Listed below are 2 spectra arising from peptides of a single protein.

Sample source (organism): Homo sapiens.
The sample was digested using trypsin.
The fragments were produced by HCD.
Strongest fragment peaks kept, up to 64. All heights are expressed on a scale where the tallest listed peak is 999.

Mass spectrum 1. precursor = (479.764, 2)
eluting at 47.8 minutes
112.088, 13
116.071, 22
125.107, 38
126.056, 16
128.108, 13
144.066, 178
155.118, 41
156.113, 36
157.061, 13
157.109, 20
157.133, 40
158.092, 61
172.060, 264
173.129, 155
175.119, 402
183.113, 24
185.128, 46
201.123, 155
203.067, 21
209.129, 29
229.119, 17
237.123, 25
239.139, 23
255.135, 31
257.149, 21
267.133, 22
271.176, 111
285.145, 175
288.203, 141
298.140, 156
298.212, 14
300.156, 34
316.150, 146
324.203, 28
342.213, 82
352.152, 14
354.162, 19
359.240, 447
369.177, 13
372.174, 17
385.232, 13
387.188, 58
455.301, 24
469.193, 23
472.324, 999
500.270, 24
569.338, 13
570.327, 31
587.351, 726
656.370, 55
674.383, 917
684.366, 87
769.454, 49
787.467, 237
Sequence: (ac)-ELSDIALR 99%
Annotation: 175.119 -> y1; 288.203 -> y2; 359.240 -> y3; 472.324 -> y4; 587.351 -> y5; 674.383 -> y6; 787.467 -> y7; 172.060 -> b1; 285.145 -> b2; 372.174 -> b3; 157.109 -> y1-H2O; 158.092 -> y1-NH3; 271.176 -> y2-NH3; 342.213 -> y3-NH3; 455.301 -> y4-NH3; 569.338 -> y5-H2O; 570.327 -> y5-NH3; 656.370 -> y6-H2O; 769.454 -> y7-H2O; 385.232 -> y7-H2O 2+; 267.133 -> b2-H2O; 354.162 -> b3-H2O; 469.193 -> b4-H2O; 144.066 -> a1; 257.149 -> a2; 157.133 -> int. IA-CO; 173.129 -> int. LS-CO; 183.113 -> int. LS-H2O; 185.128 -> int. IA; 201.123 -> int. LS; 203.067 -> int. SD; 229.119 -> int. DI; 298.140 -> int. LSD-H2O; 298.212 -> int. IAL; 300.156 -> int. DIA; 316.150 -> int. LSD; 387.188 -> int. SDIA; 112.088 -> R-NH3 immonium

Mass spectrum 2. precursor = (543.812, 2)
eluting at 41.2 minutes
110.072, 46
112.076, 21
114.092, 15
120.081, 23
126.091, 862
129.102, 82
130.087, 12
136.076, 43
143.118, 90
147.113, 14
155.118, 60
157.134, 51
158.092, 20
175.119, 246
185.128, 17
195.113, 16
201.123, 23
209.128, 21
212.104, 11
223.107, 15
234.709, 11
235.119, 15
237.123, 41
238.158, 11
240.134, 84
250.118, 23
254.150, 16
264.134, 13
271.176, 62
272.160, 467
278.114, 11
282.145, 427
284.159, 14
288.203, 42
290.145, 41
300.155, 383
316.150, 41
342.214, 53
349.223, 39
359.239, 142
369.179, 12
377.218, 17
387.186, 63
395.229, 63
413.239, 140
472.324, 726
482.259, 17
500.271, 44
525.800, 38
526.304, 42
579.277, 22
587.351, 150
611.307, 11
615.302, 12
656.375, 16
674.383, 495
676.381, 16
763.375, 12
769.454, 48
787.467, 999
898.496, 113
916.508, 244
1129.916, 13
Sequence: (ac)-KELSDIALR 98%
Annotation: 175.119 -> y1; 288.203 -> y2; 359.239 -> y3; 472.324 -> y4; 587.351 -> y5; 674.383 -> y6; 787.467 -> y7; 916.508 -> y8; 300.155 -> b2; 413.239 -> b3; 500.271 -> b4; 615.302 -> b5; 158.092 -> y1-NH3; 271.176 -> y2-NH3; 342.214 -> y3-NH3; 656.375 -> y6-H2O; 769.454 -> y7-H2O; 898.496 -> y8-H2O; 282.145 -> b2-H2O; 395.229 -> b3-H2O; 482.259 -> b4-H2O; 143.118 -> a1; 272.160 -> a2; 157.134 -> int. IA-CO; 185.128 -> int. IA; 201.123 -> int. LS; 316.150 -> int. LSD; 387.186 -> int. SDIA

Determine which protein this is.
Fructose-bisphosphate aldolase C (ALDOC, P09972).

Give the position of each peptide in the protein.
KELSDIALR (14-22), ELSDIALR (15-22).

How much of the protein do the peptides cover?
Coverage: 9 of 364 residues, 2%.